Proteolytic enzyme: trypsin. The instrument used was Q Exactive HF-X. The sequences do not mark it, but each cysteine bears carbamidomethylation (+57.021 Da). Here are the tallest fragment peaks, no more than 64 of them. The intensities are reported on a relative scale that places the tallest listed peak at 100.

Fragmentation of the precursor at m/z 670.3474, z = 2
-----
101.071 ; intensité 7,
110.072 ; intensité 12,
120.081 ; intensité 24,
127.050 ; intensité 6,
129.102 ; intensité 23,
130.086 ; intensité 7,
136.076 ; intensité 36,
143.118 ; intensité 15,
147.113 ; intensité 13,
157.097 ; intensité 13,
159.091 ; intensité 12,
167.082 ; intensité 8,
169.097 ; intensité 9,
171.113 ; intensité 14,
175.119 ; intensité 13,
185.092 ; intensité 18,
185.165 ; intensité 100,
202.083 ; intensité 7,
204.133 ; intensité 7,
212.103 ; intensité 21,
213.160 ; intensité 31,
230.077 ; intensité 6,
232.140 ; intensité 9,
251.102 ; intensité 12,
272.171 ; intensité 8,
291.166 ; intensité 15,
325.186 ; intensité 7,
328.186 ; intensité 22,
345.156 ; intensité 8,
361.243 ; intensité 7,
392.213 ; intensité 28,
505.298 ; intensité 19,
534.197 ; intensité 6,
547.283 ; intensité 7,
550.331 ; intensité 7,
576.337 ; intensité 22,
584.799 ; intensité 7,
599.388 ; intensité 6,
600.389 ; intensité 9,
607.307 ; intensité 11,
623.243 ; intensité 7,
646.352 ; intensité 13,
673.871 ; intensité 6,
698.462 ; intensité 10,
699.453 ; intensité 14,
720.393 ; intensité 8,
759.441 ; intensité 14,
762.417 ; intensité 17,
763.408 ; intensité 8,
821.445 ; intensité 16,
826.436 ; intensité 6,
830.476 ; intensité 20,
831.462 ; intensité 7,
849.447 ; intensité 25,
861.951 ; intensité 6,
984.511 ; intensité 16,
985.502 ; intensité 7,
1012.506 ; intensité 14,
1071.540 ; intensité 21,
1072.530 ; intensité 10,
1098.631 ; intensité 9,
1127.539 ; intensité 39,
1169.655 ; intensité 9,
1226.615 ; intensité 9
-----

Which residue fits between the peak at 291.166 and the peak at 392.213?
Taking the difference yields 101.047, in agreement with threonine (T), residue mass 101.048.

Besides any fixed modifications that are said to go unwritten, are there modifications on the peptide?
None to report.

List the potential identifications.
IVDYSWALTSGK [99%]

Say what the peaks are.
129.102: y1-H2O+
130.086: y1-NH3+
136.076: imm(Y)
147.113: y1+
159.091: imm(W)
185.165: a2+
204.133: y2+
213.160: b2+
251.102: int(YS)
291.166: y3+
328.186: b3+
345.156: int(SWA)
392.213: y4+
505.298: y5+
576.337: y6+
762.417: y7+
849.447: y8+
1012.506: y9+
1127.539: y10+
1226.615: y11+

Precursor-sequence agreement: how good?
Calculated m/z: 670.3483; error: -1.3 ppm.